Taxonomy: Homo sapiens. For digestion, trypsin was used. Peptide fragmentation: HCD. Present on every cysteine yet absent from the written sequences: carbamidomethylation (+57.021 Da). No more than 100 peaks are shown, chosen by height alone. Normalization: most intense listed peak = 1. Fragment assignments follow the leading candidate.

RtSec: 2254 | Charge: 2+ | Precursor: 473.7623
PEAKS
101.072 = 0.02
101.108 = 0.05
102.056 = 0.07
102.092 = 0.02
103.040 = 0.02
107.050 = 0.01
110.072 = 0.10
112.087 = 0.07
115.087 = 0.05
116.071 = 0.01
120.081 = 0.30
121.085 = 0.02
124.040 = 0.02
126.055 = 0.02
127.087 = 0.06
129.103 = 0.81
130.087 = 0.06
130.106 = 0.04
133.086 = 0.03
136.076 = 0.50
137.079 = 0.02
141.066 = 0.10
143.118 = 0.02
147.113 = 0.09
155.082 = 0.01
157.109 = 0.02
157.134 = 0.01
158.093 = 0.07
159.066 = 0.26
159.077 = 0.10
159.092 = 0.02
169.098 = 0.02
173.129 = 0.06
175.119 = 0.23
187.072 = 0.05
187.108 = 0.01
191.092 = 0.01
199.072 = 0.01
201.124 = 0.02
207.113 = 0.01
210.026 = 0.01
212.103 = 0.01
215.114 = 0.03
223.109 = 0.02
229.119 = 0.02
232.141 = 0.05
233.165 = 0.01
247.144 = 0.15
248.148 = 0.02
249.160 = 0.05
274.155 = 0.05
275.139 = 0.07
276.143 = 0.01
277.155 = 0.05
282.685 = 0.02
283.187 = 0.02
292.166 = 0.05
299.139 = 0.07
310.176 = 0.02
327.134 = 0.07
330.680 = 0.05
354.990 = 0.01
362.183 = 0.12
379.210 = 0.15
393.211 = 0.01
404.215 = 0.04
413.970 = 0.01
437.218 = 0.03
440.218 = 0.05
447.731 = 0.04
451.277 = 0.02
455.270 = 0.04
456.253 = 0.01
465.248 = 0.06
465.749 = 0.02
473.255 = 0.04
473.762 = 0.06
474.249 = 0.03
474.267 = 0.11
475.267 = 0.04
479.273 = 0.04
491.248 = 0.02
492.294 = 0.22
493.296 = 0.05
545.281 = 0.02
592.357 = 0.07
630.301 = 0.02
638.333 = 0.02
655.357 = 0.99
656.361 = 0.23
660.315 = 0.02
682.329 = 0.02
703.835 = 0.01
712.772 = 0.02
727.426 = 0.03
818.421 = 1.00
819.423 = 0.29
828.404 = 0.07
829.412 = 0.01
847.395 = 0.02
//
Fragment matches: y6 818.421, y5 655.357, imm(Y) 136.076, imm(F) 120.081, y6 M+1 819.423, y5 M+1 656.361, y1 175.119, y4 492.294, y3 379.210, y3-NH3 362.183, y1-NH3 158.093, internal-YY-CO 299.139, imm(R-NH3) 112.087, internal-YY 327.134, b2-NH3 275.139, prec++ 473.762, prec-NH3++ 465.248, internal-YL-CO 249.160, y2 232.141, internal-YL 277.155, y4 M+1 493.296, internal-YYL 440.218, a1 101.108, b2-H2O 274.155, b2 292.166, y2-NH3 215.114, b3-H2O 437.218, imm(Y) M+1 137.079, y1-H2O 157.109, prec-NH3++ M+1 465.749, imm(F) M+1 121.085, y5-NH3 638.333, b2-NH3 M+1 276.143
Rank 1: KYYLFGR
Match probability: 99%
Mods: none; Calculated monoisotopic mass: 945.5072 Da; Explained intensity: 61%; Bonds covered: 6 of 6; Protein's organism: Homo sapiens; Observed mass: 945.510 Da; Order not shown by the fragments: none